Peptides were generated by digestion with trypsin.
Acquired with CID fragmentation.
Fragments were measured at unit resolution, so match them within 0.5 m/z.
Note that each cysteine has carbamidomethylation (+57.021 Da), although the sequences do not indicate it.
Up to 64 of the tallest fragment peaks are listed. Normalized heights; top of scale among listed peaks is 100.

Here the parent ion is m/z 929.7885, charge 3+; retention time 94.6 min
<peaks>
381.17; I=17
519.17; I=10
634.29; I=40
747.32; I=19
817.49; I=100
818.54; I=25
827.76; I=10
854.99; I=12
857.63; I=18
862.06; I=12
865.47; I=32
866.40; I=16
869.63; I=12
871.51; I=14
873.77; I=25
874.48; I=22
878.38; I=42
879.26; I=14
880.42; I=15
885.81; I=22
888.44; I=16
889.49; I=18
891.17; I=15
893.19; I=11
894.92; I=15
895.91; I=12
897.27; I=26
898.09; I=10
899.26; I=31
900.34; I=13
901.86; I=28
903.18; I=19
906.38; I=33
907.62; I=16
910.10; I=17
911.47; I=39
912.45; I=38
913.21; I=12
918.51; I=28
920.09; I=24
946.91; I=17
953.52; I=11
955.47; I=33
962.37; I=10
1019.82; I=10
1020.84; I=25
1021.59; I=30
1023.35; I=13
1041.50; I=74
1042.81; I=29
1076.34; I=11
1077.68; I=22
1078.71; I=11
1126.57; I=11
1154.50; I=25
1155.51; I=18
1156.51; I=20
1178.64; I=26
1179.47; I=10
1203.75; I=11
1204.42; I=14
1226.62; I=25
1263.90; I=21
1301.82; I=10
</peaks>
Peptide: PAVLPSNNLSYSENFLYMLDSLGDK
Certainty: confident
Close rivals: none close
Modifications: none | Error: -1.3 ppm | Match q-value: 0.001 | Order taken from the database: P1-L4, P5-L9, S10-Y11, S12-F15, L22-K25
Explained peaks:
- b4, 381.17
- y5, 519.17
- y6, 634.29
- y7, 747.32
- b15++, 817.49
- y8, 878.38
- y8 iso1, 879.26
- b9-H2O, 888.44
- b9, 906.38
- b17++, 955.47
- y9, 1041.50
- b19++, 1077.68
- y10, 1154.50
- b11, 1156.51
- b21++, 1178.64